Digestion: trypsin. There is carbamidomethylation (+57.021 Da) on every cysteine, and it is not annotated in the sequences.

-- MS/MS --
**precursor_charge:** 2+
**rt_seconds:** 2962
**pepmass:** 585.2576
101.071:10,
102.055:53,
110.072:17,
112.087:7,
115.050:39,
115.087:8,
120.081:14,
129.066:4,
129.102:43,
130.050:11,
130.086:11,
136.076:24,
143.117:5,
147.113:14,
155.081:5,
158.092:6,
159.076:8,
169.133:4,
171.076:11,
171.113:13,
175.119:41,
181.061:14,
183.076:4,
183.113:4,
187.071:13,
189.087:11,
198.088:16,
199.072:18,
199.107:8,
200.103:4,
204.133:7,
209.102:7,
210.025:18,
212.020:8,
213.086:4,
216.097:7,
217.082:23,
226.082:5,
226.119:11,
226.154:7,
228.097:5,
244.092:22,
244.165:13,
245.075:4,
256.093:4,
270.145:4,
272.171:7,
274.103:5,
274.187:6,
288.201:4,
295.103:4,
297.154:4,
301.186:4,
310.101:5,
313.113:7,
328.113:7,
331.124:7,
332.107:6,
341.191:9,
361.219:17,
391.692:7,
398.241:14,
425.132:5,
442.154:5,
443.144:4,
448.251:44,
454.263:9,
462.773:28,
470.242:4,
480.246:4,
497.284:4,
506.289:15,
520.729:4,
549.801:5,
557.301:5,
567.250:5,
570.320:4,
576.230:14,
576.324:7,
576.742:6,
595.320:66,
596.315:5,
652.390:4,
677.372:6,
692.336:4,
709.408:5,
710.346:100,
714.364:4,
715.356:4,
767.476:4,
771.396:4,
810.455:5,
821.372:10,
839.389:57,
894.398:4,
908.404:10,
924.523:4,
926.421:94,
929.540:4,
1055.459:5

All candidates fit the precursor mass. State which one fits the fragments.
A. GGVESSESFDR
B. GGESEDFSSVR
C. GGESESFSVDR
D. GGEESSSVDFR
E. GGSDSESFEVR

Option B.

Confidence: 99%
Ions assigned: 175.119 [y1], 274.187 [y2], 361.219 [y3], 448.251 [y4], 595.320 [y5], 710.346 [y6], 839.389 [y7], 926.421 [y8], 1055.459 [y9], 115.050 [b2], 244.092 [b3], 331.124 [b4], 158.092 [y1-NH3], 692.336 [y6-H2O], 821.372 [y7-H2O], 908.404 [y8-H2O], 226.082 [b3-H2O], 313.113 [b4-H2O], 442.154 [b5-H2O], 216.097 [a3], 576.742 [prec-NH3++], 159.076 [int. GE-CO], 187.071 [int. GE], 189.087 [int. ES-CO], 199.072 [int. ES-H2O], 217.082 [int. ES], 245.075 [int. ED], 256.093 [int. GES-H2O], 274.103 [int. GES], 332.107 [int. SED], 102.055 [Imm-E], 112.087 [Imm-R-NH3], 120.081 [Imm-F]